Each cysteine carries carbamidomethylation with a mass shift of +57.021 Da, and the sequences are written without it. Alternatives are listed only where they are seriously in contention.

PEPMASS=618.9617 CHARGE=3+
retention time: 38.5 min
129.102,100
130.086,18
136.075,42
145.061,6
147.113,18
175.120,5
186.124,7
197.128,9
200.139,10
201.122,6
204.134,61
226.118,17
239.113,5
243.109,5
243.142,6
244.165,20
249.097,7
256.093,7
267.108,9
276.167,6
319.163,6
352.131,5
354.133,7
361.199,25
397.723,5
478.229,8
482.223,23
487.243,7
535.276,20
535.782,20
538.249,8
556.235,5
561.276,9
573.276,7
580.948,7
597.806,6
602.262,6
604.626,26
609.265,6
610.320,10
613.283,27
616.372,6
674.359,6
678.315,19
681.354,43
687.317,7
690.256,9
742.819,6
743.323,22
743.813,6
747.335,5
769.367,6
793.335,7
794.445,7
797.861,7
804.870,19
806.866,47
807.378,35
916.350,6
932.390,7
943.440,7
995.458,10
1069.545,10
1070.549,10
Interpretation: (carb)-AKKDDTDDEIAKYDGK (99%)
PTMs: carbamylation on the N-terminus | Elemental formula: C77H123N21O32 | Precursor mass error: -0.6 ppm | Matched intensity: 56% | Cleavages seen: 11 of 15 | Source protein: Calnexin (CANX, P27824) | Protein's organism: Homo sapiens | Precursor neutral mass: 1853.863 Da
Matched peaks: y1-H2O 129.102 | y2 204.134 | y14^2 806.866 | y6 681.354 | Imm-Y 136.075 | precursor-NH3^3 613.283 | y4 482.223 | b12-H2O^2 678.315 | y1-NH3 130.086 | y1 147.113 | b2-NH3 226.118 | AK internal 200.139 | y5 610.320 | y14^3 538.249 | AKYD internal 478.229 | b3^2 186.124 | b8 932.390 | y7 794.445 | y14-H2O^2 797.861 | y15^3 580.948 | b2 243.142 | y13^2 742.819 | y3 319.163 | y7^2 397.723

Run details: The sample comes from Homo sapiens. Recorded for this sample: strain: LoVo. Protein cleavage by trypsin. Which fragmentation method? HCD.